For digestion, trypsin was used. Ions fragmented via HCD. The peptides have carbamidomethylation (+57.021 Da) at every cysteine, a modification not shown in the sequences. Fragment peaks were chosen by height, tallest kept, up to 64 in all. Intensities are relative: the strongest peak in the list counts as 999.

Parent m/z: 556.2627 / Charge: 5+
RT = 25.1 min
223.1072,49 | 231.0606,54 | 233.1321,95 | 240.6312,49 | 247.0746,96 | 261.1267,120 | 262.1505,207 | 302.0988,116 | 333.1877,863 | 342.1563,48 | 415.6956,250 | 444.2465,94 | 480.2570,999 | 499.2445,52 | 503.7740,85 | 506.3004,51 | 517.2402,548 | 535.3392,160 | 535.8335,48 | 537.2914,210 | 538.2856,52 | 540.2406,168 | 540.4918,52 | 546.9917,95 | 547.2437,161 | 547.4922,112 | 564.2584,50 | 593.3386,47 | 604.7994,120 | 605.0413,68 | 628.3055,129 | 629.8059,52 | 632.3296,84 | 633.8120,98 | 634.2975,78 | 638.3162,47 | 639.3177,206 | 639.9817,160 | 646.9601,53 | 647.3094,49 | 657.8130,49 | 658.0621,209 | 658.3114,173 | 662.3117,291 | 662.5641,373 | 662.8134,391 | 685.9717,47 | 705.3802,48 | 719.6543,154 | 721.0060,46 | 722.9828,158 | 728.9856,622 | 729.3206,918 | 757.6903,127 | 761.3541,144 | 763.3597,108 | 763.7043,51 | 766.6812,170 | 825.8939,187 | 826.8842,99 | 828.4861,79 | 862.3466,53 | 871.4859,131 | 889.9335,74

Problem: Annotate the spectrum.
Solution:
mz,ion
262.1505,y2 +SR
333.1877,y3 +A
480.2570,y4 +F
240.6312,y4++
593.3386,y5 +L
503.7740,y8++ +RQE
632.3296,y10++ +QE
825.8939,y13++ +EEE
889.9335,y14++ +K
639.3177,y15+++ +H
763.3597,y18+++ +KED
247.0746,b2 +MD
564.2584,b9++
685.9717,b16+++
728.9856,b17+++ +E
766.6812,b18+++ +L
729.3206,b6-H2O
231.0606,int. DD

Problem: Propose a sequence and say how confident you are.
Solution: MDDKKEDHKEEEQERQELFASR [99%]

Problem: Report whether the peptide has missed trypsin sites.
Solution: No cut occurred after K4, K5, K9 and R15, so the count is 4.

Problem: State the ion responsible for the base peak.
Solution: The ion y4 accounts for m/z 480.2570: the last 4 residues (FASR), charge 1+.